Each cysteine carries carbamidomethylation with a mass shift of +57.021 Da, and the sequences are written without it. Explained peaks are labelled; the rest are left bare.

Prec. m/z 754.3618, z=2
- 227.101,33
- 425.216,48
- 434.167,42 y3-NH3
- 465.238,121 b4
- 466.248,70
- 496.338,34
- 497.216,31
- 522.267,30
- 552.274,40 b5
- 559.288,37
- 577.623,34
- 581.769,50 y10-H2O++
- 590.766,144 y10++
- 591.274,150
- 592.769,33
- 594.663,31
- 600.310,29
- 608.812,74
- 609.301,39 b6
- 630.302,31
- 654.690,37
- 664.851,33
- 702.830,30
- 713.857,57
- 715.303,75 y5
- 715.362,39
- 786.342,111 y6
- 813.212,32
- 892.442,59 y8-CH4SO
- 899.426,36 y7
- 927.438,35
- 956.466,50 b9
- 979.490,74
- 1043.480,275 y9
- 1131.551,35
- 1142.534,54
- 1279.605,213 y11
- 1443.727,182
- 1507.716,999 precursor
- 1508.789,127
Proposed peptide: DIVHSGLAYTM[Oxidation]ER
Certainty: very strong
Precursor error: -3.1 ppm
Intensity explained: 62%
Bond coverage: 8 of 12
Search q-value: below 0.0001
Source protein: Glutamate dehydrogenase 1, mitochondrial (GLUD1, P00366)
Observed mass: 1506.709 Da
Order not fixed by the main ion series: D1-I2, T10-R13

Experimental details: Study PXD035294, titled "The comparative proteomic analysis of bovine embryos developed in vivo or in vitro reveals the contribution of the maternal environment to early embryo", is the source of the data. Sample source (organism): Bos taurus. Recorded for this sample: material: pool of 4 embryos; time: 8-12 cell stage. Digestion of the proteins employed trypsin. Run on timsTOF.